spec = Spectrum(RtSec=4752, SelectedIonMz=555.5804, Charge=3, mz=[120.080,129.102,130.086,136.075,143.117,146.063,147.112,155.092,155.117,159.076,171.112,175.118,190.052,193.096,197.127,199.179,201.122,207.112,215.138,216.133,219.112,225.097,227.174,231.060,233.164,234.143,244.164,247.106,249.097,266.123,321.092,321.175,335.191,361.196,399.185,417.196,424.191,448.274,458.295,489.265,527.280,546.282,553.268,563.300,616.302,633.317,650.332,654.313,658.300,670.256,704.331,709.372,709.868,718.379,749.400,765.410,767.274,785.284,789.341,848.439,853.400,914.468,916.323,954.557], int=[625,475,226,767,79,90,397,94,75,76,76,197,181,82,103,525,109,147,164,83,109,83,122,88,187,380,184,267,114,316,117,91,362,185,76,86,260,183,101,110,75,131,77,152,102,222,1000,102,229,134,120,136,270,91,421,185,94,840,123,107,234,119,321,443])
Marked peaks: 129.102 [y1-H2O], 130.086 [y1-NH3], 147.112 [y1], 159.076 [int. SA], 197.127 [int. IT-H2O], 215.138 [int. IT], 216.133 [y2-H2O], 231.060 [int. DD], 234.143 [y2], 249.097 [b2-NH3], 266.123 [b2], 335.191 [y3], 417.196 [int. SDIT], 424.191 [b4], 448.274 [y4], 563.300 [y5], 650.332 [y6], 670.256 [b6], 749.400 [y7], 767.274 [b7-H2O], 785.284 [b7], 916.323 [b8]
Top hit: HQSAMDDMVSDITSK (99%)
Modified residues: none
Formula: C66H109N19O27S2
Calculated mass: 1663.7182 Da
Precursor mass error: +0.7 ppm
Share of listed intensity explained: 46%
Backbone bonds with an ion: 11 of 14
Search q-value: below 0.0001
Neutral mass: 1663.719 Da
Order taken from the database: H1-Q2, S3-A4, M5-D6

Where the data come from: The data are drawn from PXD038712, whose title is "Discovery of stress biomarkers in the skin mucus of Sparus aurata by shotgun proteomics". Species of origin: Sparus aurata. Sample details: material: skin mucus; treatment: hypoxia. Proteins were cut into peptides with trypsin. MS/MS acquired on Q Exactive.